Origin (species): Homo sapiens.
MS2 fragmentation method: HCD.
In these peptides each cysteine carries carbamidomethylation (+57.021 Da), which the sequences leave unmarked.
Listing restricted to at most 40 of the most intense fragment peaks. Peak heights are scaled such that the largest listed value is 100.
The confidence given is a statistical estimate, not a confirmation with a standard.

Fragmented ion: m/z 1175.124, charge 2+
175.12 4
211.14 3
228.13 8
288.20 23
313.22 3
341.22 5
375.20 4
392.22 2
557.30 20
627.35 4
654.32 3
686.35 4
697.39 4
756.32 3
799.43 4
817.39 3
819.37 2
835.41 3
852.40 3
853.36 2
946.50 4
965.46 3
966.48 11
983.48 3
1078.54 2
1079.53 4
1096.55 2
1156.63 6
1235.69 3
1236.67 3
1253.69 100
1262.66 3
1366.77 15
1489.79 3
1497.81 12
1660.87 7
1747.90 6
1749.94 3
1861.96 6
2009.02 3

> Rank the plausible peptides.
1) GGLIFNSYMLPPLFLEPGDLR: secure

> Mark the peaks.
y1	175.12
internal-LP	211.14
b3	228.13
y2	288.20
a4	313.22
b4	341.22
internal-IFN	375.20
y5	557.30
y11++	627.35
y6	686.35
internal-PPLFLE	697.39
y7	799.43
b8-NH3	835.41
y8	946.50
b9-H2O	965.46
b10-H2O	1078.54
b10-NH3	1079.53
b10	1096.55
y10	1156.63
y11-H2O	1235.69
y11-NH3	1236.67
y11	1253.69
y12	1366.77
y13	1497.81
y14	1660.87
y15	1747.90
y16	1861.96
y17	2009.02

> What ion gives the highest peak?
What appears at m/z 1253.69 is y11, namely the last 11 residues (PPLFLEPGDLR), charge 1+.

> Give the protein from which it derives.
Cytochrome c oxidase subunit 2 (MT-CO2, P00403), residues 114 to 134.

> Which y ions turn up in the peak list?
y1, y2, y5, y6, y7, y8, y10, y11, y12, y13, y14, y15, y16 and y17.

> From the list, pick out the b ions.
b3, b4 and b10.